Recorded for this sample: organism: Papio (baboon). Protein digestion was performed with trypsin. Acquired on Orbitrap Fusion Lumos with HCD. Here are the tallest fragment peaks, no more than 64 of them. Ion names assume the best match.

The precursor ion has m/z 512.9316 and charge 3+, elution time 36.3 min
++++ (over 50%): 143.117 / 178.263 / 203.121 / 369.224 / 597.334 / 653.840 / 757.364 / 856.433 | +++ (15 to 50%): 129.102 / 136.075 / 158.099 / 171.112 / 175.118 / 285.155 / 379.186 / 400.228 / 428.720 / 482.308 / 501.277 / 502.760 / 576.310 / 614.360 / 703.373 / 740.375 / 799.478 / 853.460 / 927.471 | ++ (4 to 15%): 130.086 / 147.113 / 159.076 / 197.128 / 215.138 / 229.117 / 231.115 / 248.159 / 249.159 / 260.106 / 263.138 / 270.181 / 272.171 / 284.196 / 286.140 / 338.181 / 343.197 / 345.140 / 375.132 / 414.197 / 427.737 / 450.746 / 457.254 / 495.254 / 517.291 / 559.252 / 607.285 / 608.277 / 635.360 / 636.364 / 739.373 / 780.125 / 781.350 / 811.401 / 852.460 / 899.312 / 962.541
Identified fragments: 175.118 y1, 400.228 y4, 501.277 y5, 614.360 y6, 799.478 y7, 962.541 y8, 517.291 y9^2+, 653.840 y12^2+, 703.373 y13^2+, 231.115 b2, 597.334 y6-NH3, 203.121 a2, 345.140 int SADA, 136.075 Imm-Y
Possible peptides: {"MVSADAYK[+57.0215]ITPGAR": "90%"}
Modified residues: carbamidomethylation on K8 | Elemental formula: C66H109N19O21S | Share of listed intensity explained: 26% | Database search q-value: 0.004 | Source protein: 2',3'-cyclic-nucleotide 3'-phosphodiesterase (CNP, A0A096P5R1) | Position in protein: 80-93 | Residues whose order the peaks leave open: S3-D5, P11-A13